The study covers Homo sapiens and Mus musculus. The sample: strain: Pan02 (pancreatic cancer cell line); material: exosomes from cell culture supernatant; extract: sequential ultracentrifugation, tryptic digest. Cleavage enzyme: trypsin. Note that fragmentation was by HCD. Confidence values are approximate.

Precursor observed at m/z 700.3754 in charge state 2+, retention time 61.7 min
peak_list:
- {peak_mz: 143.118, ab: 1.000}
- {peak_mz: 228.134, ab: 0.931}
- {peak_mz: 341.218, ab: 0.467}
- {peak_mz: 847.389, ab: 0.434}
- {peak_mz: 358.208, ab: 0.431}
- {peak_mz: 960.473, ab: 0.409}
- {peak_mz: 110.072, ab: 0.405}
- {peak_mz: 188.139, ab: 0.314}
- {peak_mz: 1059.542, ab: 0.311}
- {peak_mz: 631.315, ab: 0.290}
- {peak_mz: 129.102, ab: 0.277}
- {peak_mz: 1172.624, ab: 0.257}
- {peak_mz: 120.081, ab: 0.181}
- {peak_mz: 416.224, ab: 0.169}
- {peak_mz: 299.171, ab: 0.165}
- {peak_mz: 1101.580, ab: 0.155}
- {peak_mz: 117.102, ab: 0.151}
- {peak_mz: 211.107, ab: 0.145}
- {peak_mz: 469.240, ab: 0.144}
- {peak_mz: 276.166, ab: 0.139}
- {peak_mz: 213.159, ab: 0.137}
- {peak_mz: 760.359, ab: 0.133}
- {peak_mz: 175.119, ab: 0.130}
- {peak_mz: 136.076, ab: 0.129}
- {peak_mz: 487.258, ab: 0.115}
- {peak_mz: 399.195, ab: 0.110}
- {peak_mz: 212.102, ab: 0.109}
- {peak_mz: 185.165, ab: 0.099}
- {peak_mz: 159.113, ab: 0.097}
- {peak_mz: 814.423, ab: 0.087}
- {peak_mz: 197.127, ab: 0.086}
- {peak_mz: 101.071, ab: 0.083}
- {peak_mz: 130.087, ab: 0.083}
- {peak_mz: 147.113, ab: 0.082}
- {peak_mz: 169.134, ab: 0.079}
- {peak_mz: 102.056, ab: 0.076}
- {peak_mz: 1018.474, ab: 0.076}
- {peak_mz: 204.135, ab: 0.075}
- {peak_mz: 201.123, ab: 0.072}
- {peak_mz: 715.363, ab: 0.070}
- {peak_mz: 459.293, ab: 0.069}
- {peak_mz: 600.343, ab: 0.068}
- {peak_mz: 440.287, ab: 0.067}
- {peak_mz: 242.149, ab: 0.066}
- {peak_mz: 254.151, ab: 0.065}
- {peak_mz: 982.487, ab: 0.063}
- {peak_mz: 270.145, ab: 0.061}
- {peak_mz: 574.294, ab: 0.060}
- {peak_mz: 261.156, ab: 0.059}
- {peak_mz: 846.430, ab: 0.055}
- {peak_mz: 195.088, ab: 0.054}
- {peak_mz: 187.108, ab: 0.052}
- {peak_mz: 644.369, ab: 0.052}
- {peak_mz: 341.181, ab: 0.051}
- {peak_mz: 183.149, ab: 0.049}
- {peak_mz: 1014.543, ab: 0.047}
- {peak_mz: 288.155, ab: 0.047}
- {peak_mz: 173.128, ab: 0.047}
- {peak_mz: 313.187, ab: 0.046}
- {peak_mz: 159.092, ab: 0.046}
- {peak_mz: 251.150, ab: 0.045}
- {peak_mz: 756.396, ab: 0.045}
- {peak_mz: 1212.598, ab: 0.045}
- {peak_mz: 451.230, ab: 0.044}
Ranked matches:
1. VQIVLSEGSAPSGR, 90%
PTMs: none | Chemical formula: C59H102N18O21 | Calculated mass: 1398.7467 Da | Precursor mass error: -7.5 ppm | Cleavages seen: 10 of 13 | Source protein: Sushi domain-containing protein 6 (Susd6, Q8BGE4) | Taxon: Mus musculus | Measured neutral mass: 1398.736 Da | Order not shown by the fragments: V1-Q2, P11-G13
Fragment annotation: b2 228.134, b3 341.218, y9 847.389, y10 960.473, y11 1059.542, y7 631.315, y12 1172.624, y4 416.224, b2-NH3 211.107, int(IV) 213.159, y8 760.359, y1 175.119, y5 487.258, y4-NH3 399.195, int(IV-CO) 185.165, imm(Q) 101.071, imm(E) 102.056, int(LS) 201.123, b4 440.287, int(QI) 242.149, y6 574.294, int(LS-CO) 173.128